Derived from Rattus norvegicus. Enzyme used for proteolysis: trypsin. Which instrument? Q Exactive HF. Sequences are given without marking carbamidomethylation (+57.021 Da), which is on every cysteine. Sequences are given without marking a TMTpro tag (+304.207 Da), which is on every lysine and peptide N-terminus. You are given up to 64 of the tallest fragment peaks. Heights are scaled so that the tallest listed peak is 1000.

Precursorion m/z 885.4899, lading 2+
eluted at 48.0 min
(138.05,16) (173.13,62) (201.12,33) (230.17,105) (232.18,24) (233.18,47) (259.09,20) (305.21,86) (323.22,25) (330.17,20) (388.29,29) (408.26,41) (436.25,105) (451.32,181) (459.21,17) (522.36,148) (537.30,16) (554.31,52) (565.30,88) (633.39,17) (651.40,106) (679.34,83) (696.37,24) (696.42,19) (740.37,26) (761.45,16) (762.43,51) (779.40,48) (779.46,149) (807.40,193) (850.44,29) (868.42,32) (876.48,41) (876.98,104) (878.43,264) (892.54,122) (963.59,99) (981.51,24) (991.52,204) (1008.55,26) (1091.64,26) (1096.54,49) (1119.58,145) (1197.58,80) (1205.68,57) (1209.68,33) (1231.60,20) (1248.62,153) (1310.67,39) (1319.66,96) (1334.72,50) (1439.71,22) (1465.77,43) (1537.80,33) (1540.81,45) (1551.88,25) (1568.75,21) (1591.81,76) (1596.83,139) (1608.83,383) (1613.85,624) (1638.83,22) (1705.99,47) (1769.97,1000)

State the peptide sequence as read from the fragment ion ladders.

With a charge of 2+, the precursor at m/z 885.4899 amounts to 1768.965 Da as a neutral molecule.

y series, reading in from the C-terminus, initial value water plus a proton (19.018):
y1 451.32: +432.30 = K(+304.21)
y2 522.36: +71.04 = A
y3 651.40: +129.04 = E
y4 779.46: +128.06 = Q
y5 892.54: +113.08 = L/I
y6 963.59: +71.05 = A
y7 1091.64: +128.05 = Q
y8 1205.68: +114.04 = N
y9 1334.72: +129.04 = E
Delta (MH+ - last y): 435.25 = M with the terminal +304.21

The b ions, taken from the N-terminus, build up from a proton (1.007):
b1 436.25: +435.24 = M with the terminal +304.21
b2 565.30: +129.05 = E
b3 679.34: +114.04 = N
b4 807.40: +128.06 = Q
b5 878.43: +71.03 = A
b6 991.52: +113.09 = L/I
b7 1119.58: +128.06 = Q
b8 1248.62: +129.04 = E
b9 1319.66: +71.04 = A
Delta mass, final b ion to full peptide (MH+ minus water): 432.30 = K(+304.21)

Record: peptide MENQALQEAK, matched; mass 1768.964 Da, calculated. Note that the steps do not separate L from I.

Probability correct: 99%
Fragment ions:
305.21: whole tag
408.26: a1
436.25: b1
451.32: y1
522.36: y2
537.30: a2
565.30: b2
633.39: y3-H2O
651.40: y3
679.34: b3
761.45: y4-H2O
762.43: y4-NH3
779.40: a4
779.46: y4
807.40: b4
850.44: a5
876.48: precursor-H2O^2
876.98: precursor-NH3^2
878.43: b5
892.54: y5
963.59: y6
991.52: b6
1091.64: y7
1119.58: b7
1205.68: y8
1231.60: b8-NH3
1248.62: b8
1319.66: b9
1334.72: y9
1769.97: precursor